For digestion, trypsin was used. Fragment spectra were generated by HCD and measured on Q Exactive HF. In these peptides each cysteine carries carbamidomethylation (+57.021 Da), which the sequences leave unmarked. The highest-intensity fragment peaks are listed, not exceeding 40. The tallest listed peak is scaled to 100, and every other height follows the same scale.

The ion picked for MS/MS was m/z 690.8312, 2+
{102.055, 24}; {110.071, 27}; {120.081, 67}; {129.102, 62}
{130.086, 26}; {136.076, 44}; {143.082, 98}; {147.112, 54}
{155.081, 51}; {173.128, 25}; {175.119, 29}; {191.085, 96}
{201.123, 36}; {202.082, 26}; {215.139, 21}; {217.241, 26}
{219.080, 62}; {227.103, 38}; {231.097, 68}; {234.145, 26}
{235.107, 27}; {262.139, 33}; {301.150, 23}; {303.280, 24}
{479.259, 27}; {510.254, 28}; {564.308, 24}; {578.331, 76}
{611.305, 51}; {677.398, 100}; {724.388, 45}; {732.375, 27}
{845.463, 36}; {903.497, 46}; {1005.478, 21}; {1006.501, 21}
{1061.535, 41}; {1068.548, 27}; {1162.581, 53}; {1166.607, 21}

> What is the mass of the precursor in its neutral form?
Computed: 1379.648 Da. Method: (m/z − 1.00728) × 2.

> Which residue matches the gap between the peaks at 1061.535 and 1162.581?
The step is 101.046; threonine (T) has residue mass 101.048 and matches it.

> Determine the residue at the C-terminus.
K, that is, lysine.

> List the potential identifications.
SMTSELEELVDK (0.99)

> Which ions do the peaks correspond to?
- a(2), 191.085
- y(1)-H2O, 129.102
- b(2), 219.080
- y(1), 147.112
- y(10), 1162.581
- y(9), 1061.535
- y(7), 845.463
- y(2), 262.139
- y(6), 732.375
- y(1)-NH3, 130.086
- imm E, 102.055

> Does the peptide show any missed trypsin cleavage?
The peptide contains none.

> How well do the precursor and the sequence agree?
Against the calculated m/z of 690.8318, the error is -0.8 ppm.

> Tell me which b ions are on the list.
b2.

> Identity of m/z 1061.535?
Ion y(9) is the peak at m/z 1061.535: the last 9 residues (SELEELVDK), charge 1+.